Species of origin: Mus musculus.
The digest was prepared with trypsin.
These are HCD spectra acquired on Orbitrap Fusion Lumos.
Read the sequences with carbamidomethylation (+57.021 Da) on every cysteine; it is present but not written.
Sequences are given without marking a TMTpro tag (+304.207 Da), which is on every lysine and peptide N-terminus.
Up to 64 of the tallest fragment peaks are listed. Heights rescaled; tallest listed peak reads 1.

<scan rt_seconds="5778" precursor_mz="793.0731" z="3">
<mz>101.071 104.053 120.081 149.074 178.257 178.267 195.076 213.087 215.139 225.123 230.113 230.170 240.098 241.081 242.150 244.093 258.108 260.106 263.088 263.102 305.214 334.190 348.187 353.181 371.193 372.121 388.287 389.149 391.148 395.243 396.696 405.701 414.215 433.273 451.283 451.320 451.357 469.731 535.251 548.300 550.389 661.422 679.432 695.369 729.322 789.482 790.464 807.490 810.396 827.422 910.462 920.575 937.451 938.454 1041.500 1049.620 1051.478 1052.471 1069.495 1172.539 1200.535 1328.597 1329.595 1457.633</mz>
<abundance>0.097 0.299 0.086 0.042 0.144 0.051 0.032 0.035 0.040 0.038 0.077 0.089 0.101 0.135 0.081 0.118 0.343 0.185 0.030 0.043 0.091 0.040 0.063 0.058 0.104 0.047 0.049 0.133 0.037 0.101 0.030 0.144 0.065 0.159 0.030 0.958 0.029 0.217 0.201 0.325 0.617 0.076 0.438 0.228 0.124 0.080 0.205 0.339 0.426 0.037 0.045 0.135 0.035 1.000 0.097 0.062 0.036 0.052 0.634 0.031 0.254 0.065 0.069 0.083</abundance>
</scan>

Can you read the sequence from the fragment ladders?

Taking the precursor at m/z 793.0731 with its charge of 3+, we get a neutral mass of 2376.197 Da.

The y-ion series, read from the C-terminus, with a start of 19.018 (water plus a proton):
y1 451.320: +432.302 = K(+304.21)
y2 550.389: +99.069 = V
y3 679.432: +129.043 = E
y4 807.490: +128.058 = Q
y5 920.575: +113.085 = L/I
y6 1049.620: +129.045 = E
Spacing between the final y ion and MH+: 1327.58 = an unread stretch

b ladder, read from the N-terminal end, beginning with a proton (1.007):
b1 433.273: +432.266 = Q with the terminal +304.21
b2 548.300: +115.027 = D
b3 695.369: +147.069 = F
b4 810.396: +115.027 = D
b5 938.454: +128.058 = Q
b6 1069.495: +131.041 = M
b7 1200.535: +131.040 = M
b8 1328.597: +128.062 = Q
b9 1457.633: +129.036 = E

QDFDQMMQEIQEVK matches; calculated mass 2376.195 Da. These steps cannot tell L from I.

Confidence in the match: 99%
What each peak is:
101.071: Q immonium
104.053: M immonium
120.081: F immonium
230.113: int(QE-28)
240.098: int(QE-18)
242.150: int(IQ)
244.093: int(DQ)
258.108: int(QE)
260.106: int(QM)
263.088: int(MM)
263.102: int(DF)
305.214: cleaved tag
353.181: int(QEI-18)
371.193: int(QEI)
389.149: int(MQE)
391.148: int(QMM)
395.243: y4-18^2
433.273: b1
451.320: y1
548.300: b2
550.389: y2
661.422: y3-18
679.432: y3
695.369: b3
789.482: y4-18
790.464: y4-17
807.490: y4
810.396: b4
910.462: a5
920.575: y5
938.454: b5
1041.500: a6
1049.620: y6
1051.478: b6-18
1052.471: b6-17
1069.495: b6
1172.539: a7
1200.535: b7
1328.597: b8
1329.595: b8 iso1
1457.633: b9